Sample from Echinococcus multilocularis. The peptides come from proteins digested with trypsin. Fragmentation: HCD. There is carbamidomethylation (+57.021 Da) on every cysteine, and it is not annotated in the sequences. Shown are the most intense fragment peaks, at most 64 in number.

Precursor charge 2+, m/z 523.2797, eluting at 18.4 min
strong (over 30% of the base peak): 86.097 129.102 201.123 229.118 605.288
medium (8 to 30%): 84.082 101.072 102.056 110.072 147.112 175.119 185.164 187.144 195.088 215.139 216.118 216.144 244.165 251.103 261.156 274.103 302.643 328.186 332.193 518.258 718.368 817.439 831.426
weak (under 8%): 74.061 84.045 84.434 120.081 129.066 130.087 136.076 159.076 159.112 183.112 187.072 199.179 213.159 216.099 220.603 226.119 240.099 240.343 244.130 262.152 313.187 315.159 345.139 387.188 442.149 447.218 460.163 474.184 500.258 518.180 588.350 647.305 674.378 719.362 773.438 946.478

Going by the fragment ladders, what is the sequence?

Precursor m/z = 523.2797, charge = 2+, neutral mass = 1044.545 Da.

y ions in order from the C-terminus, measured from water plus a proton (19.018):
y1 147.112: +128.094 = K
y2 261.156: +114.044 = N
y3 332.193: +71.037 = A
y4 447.218: +115.025 = D
y5 518.258: +71.040 = A
y6 605.288: +87.030 = S
y7 718.368: +113.080 = L/I
y8 817.439: +99.071 = V
y9 946.478: +129.039 = E
From the final y ion to the full peptide (MH+): 99.07 = V

Starting from a proton (1.007), the b series reads from the N-terminus:
b2 229.118: +228.111 = possibly D + L/I, or E + V, or M + P (order not shown)
b3 328.186: +99.068 = V

With a calculated mass of 1044.545 Da, VEVISADANK is the matched peptide. Caveat: nothing in these steps tells L from I.

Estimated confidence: 0.99
Labelled peaks:
147.11  y1
261.16  y2
332.19  y3
447.22  y4
518.26  y5
605.29  y6
718.37  y7
817.44  y8
946.48  y9
229.12  b2
328.19  b3
129.10  y1-H2O
130.09  y1-NH3
244.13  y2-NH3
201.12  a2
159.08  int SA
185.16  int VI-CO
187.07  int AD
213.16  int VI
274.10  int SAD
345.14  int SADA
387.19  int ISAD
84.05  immonium E-H2O
84.08  immonium K-NH3
86.10  immonium L/I
102.06  immonium E